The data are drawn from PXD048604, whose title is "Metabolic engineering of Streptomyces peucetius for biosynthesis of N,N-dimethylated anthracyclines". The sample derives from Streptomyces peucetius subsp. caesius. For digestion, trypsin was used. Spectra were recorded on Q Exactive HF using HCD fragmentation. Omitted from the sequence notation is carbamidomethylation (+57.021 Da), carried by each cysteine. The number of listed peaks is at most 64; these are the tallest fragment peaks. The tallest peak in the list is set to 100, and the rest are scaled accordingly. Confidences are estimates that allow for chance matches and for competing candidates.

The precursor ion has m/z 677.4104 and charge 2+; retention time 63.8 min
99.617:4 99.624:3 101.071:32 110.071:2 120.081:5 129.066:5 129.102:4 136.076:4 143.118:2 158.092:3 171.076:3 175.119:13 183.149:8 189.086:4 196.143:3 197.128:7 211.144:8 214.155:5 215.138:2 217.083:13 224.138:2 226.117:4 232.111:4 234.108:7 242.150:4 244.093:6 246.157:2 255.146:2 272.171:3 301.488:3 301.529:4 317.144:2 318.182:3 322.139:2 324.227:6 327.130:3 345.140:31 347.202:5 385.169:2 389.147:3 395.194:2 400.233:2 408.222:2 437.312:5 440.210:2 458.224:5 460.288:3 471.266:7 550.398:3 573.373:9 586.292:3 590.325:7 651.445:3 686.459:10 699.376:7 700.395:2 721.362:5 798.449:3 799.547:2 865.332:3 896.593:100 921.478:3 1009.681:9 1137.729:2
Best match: TDQLPIILLTAR
Reliability: 99%
PTMs: none | Elemental formula: C61H108N16O18 | Calculated monoisotopic mass: 1352.8028 Da | Precursor mass error: +2.6 ppm | Cleavages seen: 10 of 11 | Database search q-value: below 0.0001 | Protein: Two-component system response regulator AfsQ1 (afsQ1, A0ABY6IHY3) | Residues: 70-81 | Residues the ladder does not order: T1-D2
Assignments: imm Q = 101.07; y1-NH3 = 158.09; y1 = 175.12; int(LP-CO) = 183.15; a2 = 189.09; int(LT-H2O) = 197.13; int(LP) = 211.14; int(QL-CO) = 214.16; int(LT) = 215.14; b2 = 217.08; int(QL) = 242.15; int(DQ) = 244.09; y2 = 246.16; a3 = 317.14; int(LPI) = 324.23; b3-H2O = 327.13; b3 = 345.14; y3 = 347.20; int(LPII) = 437.31; b4-H2O = 440.21; b4 = 458.22; y4 = 460.29; int(PIILL) = 550.40; y5 = 573.37; int(PIILLT) = 651.45; y6 = 686.46; y7 = 799.55; y8 = 896.59; y9 = 1009.68; y10 = 1137.73
Likely co-fragmented peptide: CVEEFEALQQVLDAQPR, 3+, precursor 678.00. Ions: y2 = 272.17; b3 = 389.15; y3 = 400.23; y4 = 471.27; y5 = 586.29; y6 = 699.38; y7 = 798.45